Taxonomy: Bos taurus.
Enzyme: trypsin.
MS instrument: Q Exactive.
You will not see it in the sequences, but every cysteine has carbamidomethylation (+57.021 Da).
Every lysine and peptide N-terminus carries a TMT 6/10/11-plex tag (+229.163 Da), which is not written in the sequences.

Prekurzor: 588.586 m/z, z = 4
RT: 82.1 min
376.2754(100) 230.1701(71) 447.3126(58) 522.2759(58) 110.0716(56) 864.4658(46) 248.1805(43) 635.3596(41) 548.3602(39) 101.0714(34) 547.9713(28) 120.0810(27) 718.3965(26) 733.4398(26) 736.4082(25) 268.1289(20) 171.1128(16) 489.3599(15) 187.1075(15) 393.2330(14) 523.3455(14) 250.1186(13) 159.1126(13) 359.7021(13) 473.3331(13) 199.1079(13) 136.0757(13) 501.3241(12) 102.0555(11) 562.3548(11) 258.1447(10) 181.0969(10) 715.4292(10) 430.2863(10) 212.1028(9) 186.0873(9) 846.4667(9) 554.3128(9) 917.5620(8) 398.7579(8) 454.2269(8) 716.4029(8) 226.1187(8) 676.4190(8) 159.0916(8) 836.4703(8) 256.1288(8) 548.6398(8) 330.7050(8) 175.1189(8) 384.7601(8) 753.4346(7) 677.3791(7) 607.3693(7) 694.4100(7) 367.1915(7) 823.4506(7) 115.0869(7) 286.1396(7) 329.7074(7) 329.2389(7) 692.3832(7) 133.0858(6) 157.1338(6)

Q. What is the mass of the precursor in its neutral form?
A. 2350.315 Da, obtained as 4 × (m/z − 1.00728).

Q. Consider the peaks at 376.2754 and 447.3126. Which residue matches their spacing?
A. A residue mass of 71.0371, that of alanine (A), matches the observed gap of 71.0372.

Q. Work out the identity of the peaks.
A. Imm-Q (101.0714), Imm-E (102.0555), Imm-Y (136.0757), SV-CO internal (159.1126), VA internal (171.1128), PT-H2O internal (181.0969), GQ internal (186.0873), SV internal (187.1075), PT internal (199.1079), QP internal (226.1187), whole tag (230.1701), SVA internal (258.1447), PTS-H2O internal (268.1289), PTS internal (286.1396), y4-H2O++ (329.7074), y1 (376.2754), b1 (393.2330), y2-NH3 (430.2863), y2 (447.3126), b2 (522.2759), y3 (548.3602), a3 (607.3693), b3 (635.3596), y4 (676.4190), y5-H2O (715.4292), b4-H2O (718.3965), y5 (733.4398), b4 (736.4082), a5 (836.4703), b5 (864.4658), y7 (917.5620)

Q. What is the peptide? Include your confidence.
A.
1) YELTQPTSVSVALGQTAK - 99%

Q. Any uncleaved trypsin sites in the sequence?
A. It has none.

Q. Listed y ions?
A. y1, y2, y3, y4, y5 and y7.